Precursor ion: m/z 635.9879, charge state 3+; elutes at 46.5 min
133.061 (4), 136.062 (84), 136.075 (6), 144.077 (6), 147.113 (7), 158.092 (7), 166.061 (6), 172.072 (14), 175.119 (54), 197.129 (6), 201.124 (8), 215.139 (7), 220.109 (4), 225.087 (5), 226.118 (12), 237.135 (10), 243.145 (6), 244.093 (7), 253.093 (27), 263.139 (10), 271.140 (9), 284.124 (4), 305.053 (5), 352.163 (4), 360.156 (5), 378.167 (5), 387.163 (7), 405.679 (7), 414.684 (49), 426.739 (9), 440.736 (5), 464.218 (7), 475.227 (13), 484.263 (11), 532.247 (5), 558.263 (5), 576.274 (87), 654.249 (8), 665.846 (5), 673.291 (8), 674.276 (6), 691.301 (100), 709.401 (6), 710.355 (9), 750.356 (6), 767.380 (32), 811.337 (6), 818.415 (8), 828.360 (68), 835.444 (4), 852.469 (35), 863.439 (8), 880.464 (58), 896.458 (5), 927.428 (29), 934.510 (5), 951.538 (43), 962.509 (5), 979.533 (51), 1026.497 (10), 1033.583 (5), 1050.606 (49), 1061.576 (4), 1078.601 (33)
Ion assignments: 175.119 -> y1 +R; 475.227 -> y4 +AND; 576.274 -> y5 +T; 691.301 -> y6 +D; 828.360 -> y7 +H; 414.684 -> y7++; 927.428 -> y8 +V; 464.218 -> y8++; 1026.497 -> y9 +V; 818.415 -> y15++; 896.458 -> y17++ +GV; 172.072 -> b2 +NG; 271.140 -> b3 +V; 484.263 -> b5 +GR; 710.355 -> b7 +PE; 767.380 -> b8 +G; 880.464 -> b9 +I; 440.736 -> b9++; 979.533 -> b10 +V; 1078.601 -> b11 +V; 665.846 -> b13++ +HD; 158.092 -> y1-NH3; 387.163 -> y3-NH3; 558.263 -> y5-H2O; 673.291 -> y6-H2O; 674.276 -> y6-NH3; 811.337 -> y7-NH3; 405.679 -> y7-H2O++; 750.356 -> b8-NH3; 863.439 -> b9-NH3; 962.509 -> b10-NH3; 1061.576 -> b11-NH3; 144.077 -> a2; 243.145 -> a3; 852.469 -> a9; 951.538 -> a10; 1050.606 -> a11; 237.135 -> int(VH); 253.093 -> int(HD); 284.124 -> int(PEG); 352.163 -> int(VHD)
Proposed sequence: NGVGRPEGIVVHDTANDR - confident, 99%
Mods: none
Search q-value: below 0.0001
Order not fixed by the main ion series: G4-R5, P6-E7, A15-D17

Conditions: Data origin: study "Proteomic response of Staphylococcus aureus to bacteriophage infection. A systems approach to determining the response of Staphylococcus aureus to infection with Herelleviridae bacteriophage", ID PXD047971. The material is from Staphylococcus aureus. Recorded for this sample: strain: SA191REV (sequence type 239); material: cells; medium: LB. Proteolysis: trypsin. Run on Q Exactive HF.